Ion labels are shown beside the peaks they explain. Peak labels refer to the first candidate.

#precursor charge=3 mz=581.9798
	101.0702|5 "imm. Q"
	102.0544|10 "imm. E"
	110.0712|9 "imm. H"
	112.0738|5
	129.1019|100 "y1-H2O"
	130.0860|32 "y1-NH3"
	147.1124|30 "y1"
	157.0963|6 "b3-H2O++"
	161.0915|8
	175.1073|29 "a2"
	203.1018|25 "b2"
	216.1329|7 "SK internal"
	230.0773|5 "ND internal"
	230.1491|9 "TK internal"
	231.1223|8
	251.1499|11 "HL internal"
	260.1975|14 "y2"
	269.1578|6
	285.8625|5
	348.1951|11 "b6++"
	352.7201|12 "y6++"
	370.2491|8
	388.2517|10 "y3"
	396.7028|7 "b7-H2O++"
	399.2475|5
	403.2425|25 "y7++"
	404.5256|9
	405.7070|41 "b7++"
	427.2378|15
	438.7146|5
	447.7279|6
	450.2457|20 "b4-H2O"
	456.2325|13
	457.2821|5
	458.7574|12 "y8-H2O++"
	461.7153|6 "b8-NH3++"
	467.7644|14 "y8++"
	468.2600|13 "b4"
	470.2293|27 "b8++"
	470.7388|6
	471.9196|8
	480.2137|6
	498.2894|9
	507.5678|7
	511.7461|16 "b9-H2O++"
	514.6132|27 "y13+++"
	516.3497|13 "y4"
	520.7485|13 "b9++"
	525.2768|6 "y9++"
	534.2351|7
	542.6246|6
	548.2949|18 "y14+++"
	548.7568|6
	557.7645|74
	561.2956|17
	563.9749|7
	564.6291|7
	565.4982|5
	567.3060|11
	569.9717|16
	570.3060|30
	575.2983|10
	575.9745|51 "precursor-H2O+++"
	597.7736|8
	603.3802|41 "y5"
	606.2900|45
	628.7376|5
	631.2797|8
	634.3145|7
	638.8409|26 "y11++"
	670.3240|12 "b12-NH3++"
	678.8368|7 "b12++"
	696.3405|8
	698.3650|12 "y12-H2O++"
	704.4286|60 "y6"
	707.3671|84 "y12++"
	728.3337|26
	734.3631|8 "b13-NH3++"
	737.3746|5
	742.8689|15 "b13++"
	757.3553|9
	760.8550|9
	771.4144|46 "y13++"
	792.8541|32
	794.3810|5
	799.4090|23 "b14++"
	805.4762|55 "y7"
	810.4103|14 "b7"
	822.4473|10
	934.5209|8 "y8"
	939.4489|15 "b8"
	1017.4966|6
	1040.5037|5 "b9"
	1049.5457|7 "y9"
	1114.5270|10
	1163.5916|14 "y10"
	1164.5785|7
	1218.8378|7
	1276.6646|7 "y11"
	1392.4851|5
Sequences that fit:
1) TTKHLNDETTSKQIK | 99%
Chemical formula: C73H126N22O27 | Calculated mass: 1742.9163 Da | Mass error: +0.7 ppm | Share of listed intensity explained: 67% | Bonds covered: 14 of 14 | Protein's organism: Homo sapiens | Residues whose order the peaks leave open: none

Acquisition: The biological source of the sample is Homo sapiens. The peptide ions were fragmented by HCD.